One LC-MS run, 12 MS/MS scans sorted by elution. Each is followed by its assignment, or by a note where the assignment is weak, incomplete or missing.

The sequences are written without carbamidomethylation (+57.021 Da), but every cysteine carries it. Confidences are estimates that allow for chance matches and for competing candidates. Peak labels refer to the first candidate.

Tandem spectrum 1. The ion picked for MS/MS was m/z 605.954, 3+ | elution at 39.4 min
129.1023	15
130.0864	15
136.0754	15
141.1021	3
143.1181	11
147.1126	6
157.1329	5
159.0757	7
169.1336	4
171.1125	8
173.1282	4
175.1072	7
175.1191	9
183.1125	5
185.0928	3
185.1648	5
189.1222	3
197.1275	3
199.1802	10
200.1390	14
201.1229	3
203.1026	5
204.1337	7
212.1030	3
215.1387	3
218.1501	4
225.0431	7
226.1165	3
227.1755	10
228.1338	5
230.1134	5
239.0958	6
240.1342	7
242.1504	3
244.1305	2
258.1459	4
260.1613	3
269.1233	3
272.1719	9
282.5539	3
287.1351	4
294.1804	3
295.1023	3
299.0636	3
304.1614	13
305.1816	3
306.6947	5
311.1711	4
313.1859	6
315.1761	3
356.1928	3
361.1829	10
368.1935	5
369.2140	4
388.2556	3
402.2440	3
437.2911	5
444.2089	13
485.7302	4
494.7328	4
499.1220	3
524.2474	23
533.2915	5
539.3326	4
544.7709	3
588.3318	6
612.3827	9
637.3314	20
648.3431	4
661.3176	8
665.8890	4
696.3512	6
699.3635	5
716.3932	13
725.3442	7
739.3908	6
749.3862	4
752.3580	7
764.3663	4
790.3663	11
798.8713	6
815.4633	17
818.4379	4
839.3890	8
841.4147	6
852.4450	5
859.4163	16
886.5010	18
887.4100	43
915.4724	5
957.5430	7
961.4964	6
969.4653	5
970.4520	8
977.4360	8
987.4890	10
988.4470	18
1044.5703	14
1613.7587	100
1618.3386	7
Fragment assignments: 1613.7587 = y(13), 524.2474 = y(4), 637.3314 = y(5), 136.0754 = imm(Y), 304.1614 = y(2), 361.1829 = y(3), 175.1191 = y(1), 839.3890 = y(7), 175.1072 = a(2), 752.3580 = y(6), 798.8713 = y(13)-NH3 2+, 203.1026 = b(2), 287.1351 = y(2)-NH3, 185.0928 = b(2)-H2O
Rank 1: TTFEREVNSDLYGER (99%)
Monoisotopic mass: 1814.8435 Da
Backbone bonds with an ion: 8 of 14
Observed mass: 1814.840 Da

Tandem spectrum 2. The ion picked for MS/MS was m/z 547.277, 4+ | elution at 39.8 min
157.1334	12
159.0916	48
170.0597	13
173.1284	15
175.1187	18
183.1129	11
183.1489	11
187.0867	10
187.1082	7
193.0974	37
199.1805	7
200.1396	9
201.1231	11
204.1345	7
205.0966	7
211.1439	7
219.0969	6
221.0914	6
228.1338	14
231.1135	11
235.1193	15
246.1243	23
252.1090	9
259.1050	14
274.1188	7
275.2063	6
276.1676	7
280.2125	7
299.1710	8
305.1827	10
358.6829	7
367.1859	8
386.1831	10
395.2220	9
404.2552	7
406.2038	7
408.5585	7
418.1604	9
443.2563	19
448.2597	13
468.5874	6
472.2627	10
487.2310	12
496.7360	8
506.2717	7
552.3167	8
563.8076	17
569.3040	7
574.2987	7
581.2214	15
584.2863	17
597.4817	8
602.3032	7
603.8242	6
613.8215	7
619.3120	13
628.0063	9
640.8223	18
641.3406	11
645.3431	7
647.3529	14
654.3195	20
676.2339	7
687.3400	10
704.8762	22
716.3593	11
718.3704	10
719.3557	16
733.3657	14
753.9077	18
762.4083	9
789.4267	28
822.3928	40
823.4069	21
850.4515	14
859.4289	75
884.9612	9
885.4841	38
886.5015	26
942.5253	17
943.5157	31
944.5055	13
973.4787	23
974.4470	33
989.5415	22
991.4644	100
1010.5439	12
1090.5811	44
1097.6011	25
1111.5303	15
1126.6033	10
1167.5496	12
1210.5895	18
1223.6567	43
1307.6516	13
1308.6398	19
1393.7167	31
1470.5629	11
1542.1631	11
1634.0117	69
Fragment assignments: 159.0916 = imm(W), 1223.6567 = y(11), 885.4841 = y(8)-NH3, 193.0974 = a(2), 789.4267 = y(7), 704.8762 = y(13) 2+, 989.5415 = y(9), 563.8076 = y(10) 2+, 305.1827 = y(3), 1126.6033 = y(10), 395.2220 = y(7) 2+, 187.1082 = y(2)-NH3, 404.2552 = y(4), 408.5585 = y(11) 3+, 204.1345 = y(2), 221.0914 = b(2), 603.8242 = y(11)-NH3 2+
Rank 1: GYWGSNLGQPHSLPCKVTGK (90%)
Monoisotopic mass: 2185.0739 Da
Backbone bonds with an ion: 9 of 19
Observed mass: 2185.079 Da

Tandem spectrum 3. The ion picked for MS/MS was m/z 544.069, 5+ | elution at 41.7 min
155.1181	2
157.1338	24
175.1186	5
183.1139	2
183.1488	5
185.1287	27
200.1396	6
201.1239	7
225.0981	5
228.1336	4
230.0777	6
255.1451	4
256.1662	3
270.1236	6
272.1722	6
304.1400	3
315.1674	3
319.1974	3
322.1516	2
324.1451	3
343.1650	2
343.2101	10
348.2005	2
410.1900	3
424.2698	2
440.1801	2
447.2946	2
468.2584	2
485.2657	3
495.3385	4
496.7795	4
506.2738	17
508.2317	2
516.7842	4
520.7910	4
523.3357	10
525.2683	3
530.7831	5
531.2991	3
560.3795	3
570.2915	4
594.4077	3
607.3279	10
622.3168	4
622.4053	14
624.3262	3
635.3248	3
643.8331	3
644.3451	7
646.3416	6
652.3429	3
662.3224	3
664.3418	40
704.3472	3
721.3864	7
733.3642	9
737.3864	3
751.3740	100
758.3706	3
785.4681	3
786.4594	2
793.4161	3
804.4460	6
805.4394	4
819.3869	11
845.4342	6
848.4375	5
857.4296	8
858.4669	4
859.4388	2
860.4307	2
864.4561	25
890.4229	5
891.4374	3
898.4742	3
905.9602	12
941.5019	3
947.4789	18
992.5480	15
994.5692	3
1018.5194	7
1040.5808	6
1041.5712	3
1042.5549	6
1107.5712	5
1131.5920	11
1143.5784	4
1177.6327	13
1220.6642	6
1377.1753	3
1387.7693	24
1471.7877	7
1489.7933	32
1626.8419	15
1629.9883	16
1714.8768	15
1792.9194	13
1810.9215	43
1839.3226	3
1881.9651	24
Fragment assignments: 1387.7693 = y(12), 1177.6327 = y(10), 1471.7877 = y(13)-NH3, 201.1239 = y(2)-NH3, 200.1396 = y(2)-H2O, 804.4460 = y(7), 230.0777 = b(3), 1040.5808 = y(9), 570.2915 = b(6), 520.7910 = y(9) 2+, 315.1674 = a(4), 560.3795 = y(5), 793.4161 = y(14)-H2O 2+, 319.1974 = y(3), 635.3248 = y(17) 3+, 343.1650 = b(4), 447.2946 = y(4), 440.1801 = b(5)-NH3
Rank 1: GGDINIQDNEGDTPLHHVEDLKTAK (90%)
Monoisotopic mass: 2715.3100 Da
Backbone bonds with an ion: 11 of 24
Observed mass: 2715.309 Da

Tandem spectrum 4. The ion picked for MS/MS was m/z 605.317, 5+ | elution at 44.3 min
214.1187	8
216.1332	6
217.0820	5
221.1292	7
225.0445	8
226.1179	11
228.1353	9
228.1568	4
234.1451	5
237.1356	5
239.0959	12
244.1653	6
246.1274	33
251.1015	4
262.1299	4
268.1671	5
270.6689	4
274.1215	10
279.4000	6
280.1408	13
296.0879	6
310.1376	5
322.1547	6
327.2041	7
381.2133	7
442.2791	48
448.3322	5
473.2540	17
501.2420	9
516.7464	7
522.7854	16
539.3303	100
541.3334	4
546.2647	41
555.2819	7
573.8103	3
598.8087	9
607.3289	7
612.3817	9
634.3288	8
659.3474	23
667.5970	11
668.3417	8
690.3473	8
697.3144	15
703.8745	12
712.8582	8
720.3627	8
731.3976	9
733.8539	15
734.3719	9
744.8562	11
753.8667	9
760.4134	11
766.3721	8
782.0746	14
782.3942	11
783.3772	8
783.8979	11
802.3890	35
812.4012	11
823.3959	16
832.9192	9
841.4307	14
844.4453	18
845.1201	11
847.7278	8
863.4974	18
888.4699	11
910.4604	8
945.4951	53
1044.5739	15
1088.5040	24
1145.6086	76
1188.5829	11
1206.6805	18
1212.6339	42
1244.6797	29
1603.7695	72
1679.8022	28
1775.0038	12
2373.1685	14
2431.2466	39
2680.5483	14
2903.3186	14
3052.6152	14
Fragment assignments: 1145.6086 = y(10), 945.4951 = y(8), 2431.2466 = y(22), 1244.6797 = y(11), 1679.8022 = b(16), 473.2540 = y(8) 2+, 522.7854 = y(9) 2+, 782.0746 = y(21) 3+, 280.1408 = AAH internal, 888.4699 = y(7), 760.4134 = y(6), 214.1187 = b(2), 216.1332 = y(2)-H2O, 234.1451 = y(2)
Rank 1: NVAAHVSPAFRVEEGDVVTVGQCRPISK (90%)
Monoisotopic mass: 3021.5454 Da
Backbone bonds with an ion: 11 of 27
Observed mass: 3021.549 Da

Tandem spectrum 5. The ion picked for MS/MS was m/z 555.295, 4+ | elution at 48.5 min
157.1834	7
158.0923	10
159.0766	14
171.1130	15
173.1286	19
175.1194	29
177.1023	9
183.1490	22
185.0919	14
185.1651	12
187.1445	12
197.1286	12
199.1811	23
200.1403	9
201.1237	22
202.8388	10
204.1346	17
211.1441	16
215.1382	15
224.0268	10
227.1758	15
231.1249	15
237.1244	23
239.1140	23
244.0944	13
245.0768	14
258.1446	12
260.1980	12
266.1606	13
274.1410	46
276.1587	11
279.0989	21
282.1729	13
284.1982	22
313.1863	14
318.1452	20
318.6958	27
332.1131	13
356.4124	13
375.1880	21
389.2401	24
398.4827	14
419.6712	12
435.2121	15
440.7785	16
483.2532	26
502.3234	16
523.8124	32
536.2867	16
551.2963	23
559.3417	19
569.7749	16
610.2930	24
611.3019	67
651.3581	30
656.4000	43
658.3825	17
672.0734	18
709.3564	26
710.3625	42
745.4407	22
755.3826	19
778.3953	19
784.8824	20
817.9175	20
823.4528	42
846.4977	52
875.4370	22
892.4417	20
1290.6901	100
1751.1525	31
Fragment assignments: 1290.6901 = y(11), 846.4977 = y(7), 523.8124 = y(9) 2+, 389.2401 = y(3), 551.2963 = b(5), 745.4407 = y(6), 502.3234 = y(4), 332.1131 = DES internal, 266.1606 = b(2), 258.1446 = y(2)-H2O, 276.1587 = y(2)
Rank 1: KHIDGLTYDESLTDKILEK (99%)
Monoisotopic mass: 2217.1529 Da
Backbone bonds with an ion: 9 of 18
Observed mass: 2217.151 Da

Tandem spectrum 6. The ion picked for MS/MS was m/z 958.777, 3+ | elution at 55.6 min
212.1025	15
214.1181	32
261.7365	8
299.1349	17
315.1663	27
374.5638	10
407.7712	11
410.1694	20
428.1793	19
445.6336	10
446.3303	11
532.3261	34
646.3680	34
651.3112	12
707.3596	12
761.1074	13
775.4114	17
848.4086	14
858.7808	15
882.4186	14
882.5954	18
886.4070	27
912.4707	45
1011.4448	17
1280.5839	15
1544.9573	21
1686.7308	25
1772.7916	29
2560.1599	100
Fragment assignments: 2560.1599 = y(23), 912.4707 = y(7), 646.3680 = y(5), 532.3261 = y(4), 214.1181 = b(2), 315.1663 = b(3), 886.4070 = y(16) 2+, 428.1793 = PNSE internal, 299.1349 = PNS internal, 775.4114 = y(6), 1280.5839 = y(23) 2+, 212.1025 = PN internal
Rank 1: NVTPNSEITFSSSSSSSSYHENPFLR (90%)
Monoisotopic mass: 2873.3104 Da
Backbone bonds with an ion: 7 of 25
Observed mass: 2873.309 Da

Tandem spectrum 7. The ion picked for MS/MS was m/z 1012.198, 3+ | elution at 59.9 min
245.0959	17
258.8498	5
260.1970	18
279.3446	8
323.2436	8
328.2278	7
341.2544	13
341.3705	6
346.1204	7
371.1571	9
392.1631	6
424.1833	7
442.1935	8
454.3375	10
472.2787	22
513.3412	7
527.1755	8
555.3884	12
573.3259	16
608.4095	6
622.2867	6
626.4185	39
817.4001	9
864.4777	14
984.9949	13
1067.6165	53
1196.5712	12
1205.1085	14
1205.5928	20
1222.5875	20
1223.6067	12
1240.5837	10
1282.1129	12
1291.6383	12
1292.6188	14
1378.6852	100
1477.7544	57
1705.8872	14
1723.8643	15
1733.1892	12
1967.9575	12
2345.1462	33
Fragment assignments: 1378.6852 = y(12), 1477.7544 = y(13), 1067.6165 = b(11), 626.4185 = b(6), 472.2787 = y(4), 1222.5875 = y(10), 260.1970 = y(2), 245.0959 = PM(ox) internal, 573.3259 = y(5), 1723.8643 = y(15), 1705.8872 = y(15)-H2O, 864.4777 = y(7), 1205.1085 = y(22) 2+, 341.2544 = b(3), 555.3884 = b(5), 1967.9575 = y(17), 1196.5712 = y(22)-NH3 2+, 1282.1129 = y(24)-H2O 2+, 1240.5837 = y(23) 2+, 454.3375 = b(4), 371.1571 = PSAD internal, 442.1935 = PSADA internal, 323.2436 = b(3)-H2O, 608.4095 = b(6)-H2O, 392.1631 = PM(ox)F internal
Rank 1: KVIITAPSADAPM(ox)FVVGVNEDKYTPDLK (90%)
Monoisotopic mass: 3033.5733 Da
Backbone bonds with an ion: 13 of 27
Observed mass: 3033.572 Da

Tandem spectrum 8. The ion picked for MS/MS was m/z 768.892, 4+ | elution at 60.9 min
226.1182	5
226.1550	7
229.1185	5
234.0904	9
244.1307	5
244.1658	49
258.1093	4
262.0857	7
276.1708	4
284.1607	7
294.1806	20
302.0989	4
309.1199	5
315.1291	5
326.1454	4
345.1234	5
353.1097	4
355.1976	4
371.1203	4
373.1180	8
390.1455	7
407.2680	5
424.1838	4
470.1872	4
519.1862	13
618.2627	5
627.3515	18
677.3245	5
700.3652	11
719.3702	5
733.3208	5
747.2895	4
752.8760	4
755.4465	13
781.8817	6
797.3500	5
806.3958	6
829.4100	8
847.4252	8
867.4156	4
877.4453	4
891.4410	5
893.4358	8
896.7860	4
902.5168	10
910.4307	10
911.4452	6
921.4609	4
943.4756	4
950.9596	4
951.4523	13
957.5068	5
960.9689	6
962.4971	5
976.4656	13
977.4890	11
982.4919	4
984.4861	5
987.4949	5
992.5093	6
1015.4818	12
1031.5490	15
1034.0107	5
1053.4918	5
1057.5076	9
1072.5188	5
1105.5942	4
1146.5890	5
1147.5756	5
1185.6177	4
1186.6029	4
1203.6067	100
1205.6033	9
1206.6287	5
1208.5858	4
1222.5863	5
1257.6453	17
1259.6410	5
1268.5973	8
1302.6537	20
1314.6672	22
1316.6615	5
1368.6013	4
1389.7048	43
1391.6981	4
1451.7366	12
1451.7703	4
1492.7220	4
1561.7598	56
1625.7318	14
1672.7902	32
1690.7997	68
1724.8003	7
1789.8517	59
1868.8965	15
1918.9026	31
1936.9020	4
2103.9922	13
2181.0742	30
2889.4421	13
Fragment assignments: 1203.6067 = y(23)-H2O 2+, 244.1658 = y(2), 2181.0742 = y(21), 1314.6672 = y(12), 1257.6453 = y(11), 1868.8965 = y(17), 976.4656 = y(8), 1451.7366 = y(13), 700.3652 = y(6), 829.4100 = y(7), 226.1550 = y(2)-H2O, 806.3958 = y(14) 2+, 992.5093 = b(20) 2+, 226.1182 = GPA internal, 1146.5890 = y(22)-NH3 2+, 1072.5188 = y(9)-NH3, 1034.0107 = y(19) 2+, 984.4861 = y(18) 2+, 891.4410 = y(16) 2+, 1105.5942 = b(11)
Rank 1: IATTVYDKGGVVSAVCHGPAIFENLNDPK (99%)
Monoisotopic mass: 3071.5386 Da
Backbone bonds with an ion: 14 of 28
Observed mass: 3071.539 Da

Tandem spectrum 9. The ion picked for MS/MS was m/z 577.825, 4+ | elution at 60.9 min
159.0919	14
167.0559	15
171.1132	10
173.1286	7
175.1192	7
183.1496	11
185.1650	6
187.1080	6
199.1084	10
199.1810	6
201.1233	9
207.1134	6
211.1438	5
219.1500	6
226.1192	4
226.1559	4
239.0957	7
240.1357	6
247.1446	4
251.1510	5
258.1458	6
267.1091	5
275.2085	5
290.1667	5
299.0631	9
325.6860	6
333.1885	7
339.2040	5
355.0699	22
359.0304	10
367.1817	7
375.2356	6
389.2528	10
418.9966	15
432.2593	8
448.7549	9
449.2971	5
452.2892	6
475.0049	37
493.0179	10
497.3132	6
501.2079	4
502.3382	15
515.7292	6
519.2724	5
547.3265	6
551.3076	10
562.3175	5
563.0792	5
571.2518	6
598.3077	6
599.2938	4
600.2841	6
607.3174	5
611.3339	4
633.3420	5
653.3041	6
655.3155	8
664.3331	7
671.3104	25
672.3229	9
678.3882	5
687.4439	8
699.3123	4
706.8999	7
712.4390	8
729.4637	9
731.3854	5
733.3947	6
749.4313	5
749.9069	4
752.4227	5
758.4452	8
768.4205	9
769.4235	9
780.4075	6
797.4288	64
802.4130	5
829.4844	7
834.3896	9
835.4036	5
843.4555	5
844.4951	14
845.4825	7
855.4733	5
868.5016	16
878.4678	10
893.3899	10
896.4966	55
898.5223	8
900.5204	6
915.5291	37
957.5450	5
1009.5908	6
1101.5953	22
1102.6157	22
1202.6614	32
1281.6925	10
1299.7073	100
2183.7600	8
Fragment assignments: 1299.7073 = y(11), 797.4288 = b(7), 896.4966 = b(8), 915.5291 = y(8), 1202.6614 = y(10), 868.5016 = a(8), 502.3382 = y(4), 159.0919 = imm(W), 844.4951 = y(7), 183.1496 = LP-CO internal, 389.2528 = y(3), 171.1132 = PT-CO internal, 551.3076 = y(9) 2+, 1281.6925 = y(11)-H2O, 199.1084 = PT internal, 729.4637 = y(6), 448.7549 = b(8) 2+, 712.4390 = y(6)-NH3, 706.8999 = y(12) 2+, 219.1500 = FV-CO internal, 780.4075 = b(7)-NH3, 325.6860 = b(6) 2+, 1009.5908 = b(9), 571.2518 = PTWAD internal, 275.2085 = y(2), 633.3420 = b(6)-NH3, 211.1438 = LP internal, 267.1091 = HE internal, 290.1667 = b(5) 2+, 251.1510 = IH internal, 501.2079 = WADQ internal, 699.3123 = PTWADQ internal, 247.1446 = FV internal
Rank 1: KIHEAAFVLPTWADQVLNKK (99%)
Monoisotopic mass: 2307.2739 Da
Backbone bonds with an ion: 13 of 19
Observed mass: 2307.271 Da

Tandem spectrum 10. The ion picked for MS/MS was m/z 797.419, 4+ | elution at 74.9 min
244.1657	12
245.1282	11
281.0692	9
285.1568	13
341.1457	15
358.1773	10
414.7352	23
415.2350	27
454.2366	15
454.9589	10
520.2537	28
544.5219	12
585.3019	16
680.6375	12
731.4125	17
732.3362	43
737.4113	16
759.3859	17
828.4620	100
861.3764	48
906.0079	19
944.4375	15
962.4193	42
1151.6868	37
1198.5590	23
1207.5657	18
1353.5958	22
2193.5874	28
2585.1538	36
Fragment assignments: 828.4620 = y(7), 861.3764 = b(7), 732.3362 = b(6), 962.4193 = b(8), 1151.6868 = y(10), 520.2537 = b(4), 414.7352 = y(7) 2+, 731.4125 = y(6), 585.3019 = PPINY internal, 341.1457 = PDQ internal, 244.1657 = y(2), 245.1282 = PF internal
Rank 1: RYEAPDETPFFPDQLKTPILPPINYPK (90%)
Monoisotopic mass: 3185.6437 Da
Backbone bonds with an ion: 8 of 26
Observed mass: 3185.647 Da

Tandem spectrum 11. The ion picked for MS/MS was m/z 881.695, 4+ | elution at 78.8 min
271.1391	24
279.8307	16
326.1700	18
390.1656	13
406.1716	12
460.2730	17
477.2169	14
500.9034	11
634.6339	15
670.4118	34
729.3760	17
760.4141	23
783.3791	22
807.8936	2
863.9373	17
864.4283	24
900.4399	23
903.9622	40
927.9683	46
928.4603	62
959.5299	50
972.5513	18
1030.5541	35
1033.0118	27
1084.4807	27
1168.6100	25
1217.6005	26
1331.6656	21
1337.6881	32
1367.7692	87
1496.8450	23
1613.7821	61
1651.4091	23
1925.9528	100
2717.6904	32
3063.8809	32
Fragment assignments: 1925.9528 = y(20), 928.4603 = b(8)-H2O, 1613.7821 = y(16), 927.9683 = y(19) 2+, 1030.5541 = y(10), 670.4118 = y(6), 326.1700 = PID internal, 863.9373 = b(16) 2+, 460.2730 = y(4), 390.1656 = PEY internal
Rank 1: LPEYTVKDYASFALAGAIGCGATHGAMTPIDVVK (60%)
Observed mass: 3522.751 Da

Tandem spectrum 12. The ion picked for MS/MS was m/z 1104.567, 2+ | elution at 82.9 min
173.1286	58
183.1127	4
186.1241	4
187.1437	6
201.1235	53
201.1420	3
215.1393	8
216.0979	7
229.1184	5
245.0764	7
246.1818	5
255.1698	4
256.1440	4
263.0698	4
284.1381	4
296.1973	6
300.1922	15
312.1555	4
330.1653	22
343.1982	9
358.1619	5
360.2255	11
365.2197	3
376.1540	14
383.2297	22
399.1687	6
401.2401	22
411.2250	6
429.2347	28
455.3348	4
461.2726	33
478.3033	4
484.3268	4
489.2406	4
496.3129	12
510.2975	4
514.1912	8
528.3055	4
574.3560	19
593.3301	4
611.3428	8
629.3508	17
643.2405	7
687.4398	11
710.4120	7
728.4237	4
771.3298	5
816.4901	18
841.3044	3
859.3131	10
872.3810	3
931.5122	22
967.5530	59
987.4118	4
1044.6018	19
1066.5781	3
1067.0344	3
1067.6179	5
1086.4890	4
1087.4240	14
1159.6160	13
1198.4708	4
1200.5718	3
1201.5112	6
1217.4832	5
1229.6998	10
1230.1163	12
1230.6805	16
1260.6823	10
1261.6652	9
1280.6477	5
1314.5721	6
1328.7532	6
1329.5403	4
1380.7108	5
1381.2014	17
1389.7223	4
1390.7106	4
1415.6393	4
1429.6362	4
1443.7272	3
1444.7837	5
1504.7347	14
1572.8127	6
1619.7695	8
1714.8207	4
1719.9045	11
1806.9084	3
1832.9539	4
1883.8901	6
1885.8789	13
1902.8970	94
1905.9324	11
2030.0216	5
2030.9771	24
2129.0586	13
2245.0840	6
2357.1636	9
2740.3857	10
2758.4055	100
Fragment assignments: 1902.8970 = b(17)-H2O, 967.5530 = y(9), 376.1540 = b(3), 1719.9045 = y(15), 1229.6998 = y(11), 1572.8127 = y(14), 1328.7532 = y(12), 263.0698 = b(2), 484.3268 = y(4), 1832.9539 = y(16), 312.1555 = b(3)-CH4SO, 489.2406 = b(4)
Rank 1: M(ox)DILFEDVYVPGSEIPVLR (90%)
Monoisotopic mass: 2207.1184 Da
Backbone bonds with an ion: 8 of 18
Observed mass: 2207.119 Da

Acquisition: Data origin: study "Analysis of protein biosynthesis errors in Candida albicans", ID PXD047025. Sample source (organism): Candida albicans. Sample details: strain: T0; genotype: wild type; material: cells; medium: YPD; time: exponential phase (OD 1.0-1.5). The peptides result from digestion with trypsin. The peptides were measured on Q Exactive.